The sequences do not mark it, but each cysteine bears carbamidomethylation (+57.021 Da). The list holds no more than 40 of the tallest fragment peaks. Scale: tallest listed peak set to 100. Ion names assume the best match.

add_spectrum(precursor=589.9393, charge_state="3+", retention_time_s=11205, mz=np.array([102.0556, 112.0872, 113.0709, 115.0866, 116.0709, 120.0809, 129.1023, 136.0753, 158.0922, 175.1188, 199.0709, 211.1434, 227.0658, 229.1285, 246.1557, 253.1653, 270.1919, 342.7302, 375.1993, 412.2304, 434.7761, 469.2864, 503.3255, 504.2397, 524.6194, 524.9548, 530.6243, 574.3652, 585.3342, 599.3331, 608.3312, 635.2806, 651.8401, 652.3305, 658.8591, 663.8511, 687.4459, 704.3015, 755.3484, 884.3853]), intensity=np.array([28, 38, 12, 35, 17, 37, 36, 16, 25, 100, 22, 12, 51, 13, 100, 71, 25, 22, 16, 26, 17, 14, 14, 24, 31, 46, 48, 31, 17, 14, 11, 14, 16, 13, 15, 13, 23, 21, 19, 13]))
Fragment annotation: 175.1188 y(1) +R; 246.1557 y(2) +A; 375.1993 y(3) +E; 504.2397 y(4) +E; 635.2806 y(5) +M; 270.1919 b(2) +LR; 158.0922 y(1)-NH3; 229.1285 y(2)-NH3; 704.3015 y(6)-H3PO4; 253.1653 b(2)-NH3; 434.7761 b(7)-H3PO4++; 102.0556 Imm-E; 112.0872 Imm-R-NH3; 120.0809 Imm-F
First choice: LRLLS[Phospho]FRS[Phospho]MEEAR (near certain)
Modified residues: phosphorylation on S5 and phosphorylation on S8; Molecular formula: C69H120N22O26P2S; Monoisotopic mass: 1766.7940 Da; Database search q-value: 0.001; Protein's organism: Homo sapiens; Precursor neutral mass: 1766.796 Da; Stretches of unproven order: L1-R2, L3-S8

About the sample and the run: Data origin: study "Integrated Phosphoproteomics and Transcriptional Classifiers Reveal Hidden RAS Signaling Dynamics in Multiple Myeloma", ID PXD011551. The sample was sourced from Homo sapiens. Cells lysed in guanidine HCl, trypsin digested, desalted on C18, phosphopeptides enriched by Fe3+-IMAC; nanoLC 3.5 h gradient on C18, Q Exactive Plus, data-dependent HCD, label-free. The sample: health: multiple myeloma; strain: MM.1S; extract: phosphopeptide enrichment (Fe3+-IMAC). enzyme=trypsin. Instrument and fragmentation method: Q Exactive Plus, HCD.